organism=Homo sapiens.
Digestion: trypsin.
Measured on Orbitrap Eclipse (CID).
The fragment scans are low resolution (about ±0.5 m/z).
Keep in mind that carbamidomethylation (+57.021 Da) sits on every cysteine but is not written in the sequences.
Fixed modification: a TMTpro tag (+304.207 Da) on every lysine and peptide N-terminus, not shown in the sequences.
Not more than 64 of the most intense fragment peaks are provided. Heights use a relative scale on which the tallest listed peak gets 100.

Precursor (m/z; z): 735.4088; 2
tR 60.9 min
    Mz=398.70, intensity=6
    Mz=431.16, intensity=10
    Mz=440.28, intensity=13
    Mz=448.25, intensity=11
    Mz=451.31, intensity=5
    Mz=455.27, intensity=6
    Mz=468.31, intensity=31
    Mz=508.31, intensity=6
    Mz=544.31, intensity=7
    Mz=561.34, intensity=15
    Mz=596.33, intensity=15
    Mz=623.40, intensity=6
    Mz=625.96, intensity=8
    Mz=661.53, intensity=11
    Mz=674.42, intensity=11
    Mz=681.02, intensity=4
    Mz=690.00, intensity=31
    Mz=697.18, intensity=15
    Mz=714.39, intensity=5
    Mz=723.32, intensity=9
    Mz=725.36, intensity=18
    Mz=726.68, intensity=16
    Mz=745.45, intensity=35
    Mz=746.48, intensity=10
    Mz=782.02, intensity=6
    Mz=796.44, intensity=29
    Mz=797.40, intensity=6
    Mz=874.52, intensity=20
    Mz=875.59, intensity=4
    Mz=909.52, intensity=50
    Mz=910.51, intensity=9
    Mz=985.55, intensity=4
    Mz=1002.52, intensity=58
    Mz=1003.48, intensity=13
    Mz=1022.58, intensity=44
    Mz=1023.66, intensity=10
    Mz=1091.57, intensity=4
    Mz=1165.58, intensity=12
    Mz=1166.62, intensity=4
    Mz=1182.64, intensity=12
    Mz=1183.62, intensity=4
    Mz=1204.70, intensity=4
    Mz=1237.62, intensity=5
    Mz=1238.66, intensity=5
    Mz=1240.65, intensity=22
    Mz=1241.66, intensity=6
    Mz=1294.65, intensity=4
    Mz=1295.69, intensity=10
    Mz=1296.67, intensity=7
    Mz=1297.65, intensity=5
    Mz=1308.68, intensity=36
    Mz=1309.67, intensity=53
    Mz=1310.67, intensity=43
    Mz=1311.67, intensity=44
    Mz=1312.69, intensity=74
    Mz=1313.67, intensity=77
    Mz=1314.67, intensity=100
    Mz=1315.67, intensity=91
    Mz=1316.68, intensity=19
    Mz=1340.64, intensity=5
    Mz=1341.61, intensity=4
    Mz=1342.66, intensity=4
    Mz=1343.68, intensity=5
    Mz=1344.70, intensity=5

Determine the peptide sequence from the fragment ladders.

With m/z 735.4088 and charge 2+, the precursor has a neutral mass of 1468.803 Da.

Reading the y ions from the C-terminus, with water plus a proton (19.018) as the start:
y ion 448.25: +429.23 = a stretch of undetermined residues
y ion 561.34: +113.09 = L/I
y ion 674.42: +113.08 = L/I
y ion 745.45: +71.03 = A
y ion 874.52: +129.07 = E
y ion 1002.52: +128.00 = Q
Between the last y ion and the whole peptide (MH+): 467.29 = Y with the terminal +304.21

Stepping through the b ions from the N-terminus, beginning from a proton (1.007):
b1 468.31: +467.30 = Y with the terminal +304.21
b2 596.33: +128.02 = Q
b3 725.36: +129.03 = E
b4 796.44: +71.08 = A
b5 909.52: +113.08 = L/I
b6 1022.58: +113.06 = L/I
b7 1182.64: +160.06 = C(+57.02)
b8 1295.69: +113.05 = L/I
Delta (MH+ - H2O - last b): 156.11 = R

The matched sequence, YQEAIICLR, has a theoretical mass of 1468.803 Da. Note that the steps do not separate L from I.

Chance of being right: 99%
Assignments: 431.16 (y3-17) | 440.28 (a1) | 448.25 (y3) | 468.31 (b1) | 544.31 (y4-17) | 561.34 (y4) | 596.33 (b2) | 674.42 (y5) | 725.36 (b3) | 726.68 (precursor-18^2) | 745.45 (y6) | 746.48 (y6 iso1) | 796.44 (b4) | 797.40 (b4 iso1) | 874.52 (y7) | 875.59 (y7 iso1) | 909.52 (b5) | 910.51 (b5 iso1) | 985.55 (y8-17) | 1002.52 (y8) | 1003.48 (y8 iso1) | 1022.58 (b6) | 1023.66 (b6 iso1) | 1165.58 (b7-17) | 1166.62 (b7-17 iso1) | 1182.64 (b7) | 1183.62 (b7 iso1) | 1295.69 (b8) | 1296.67 (b8 iso1)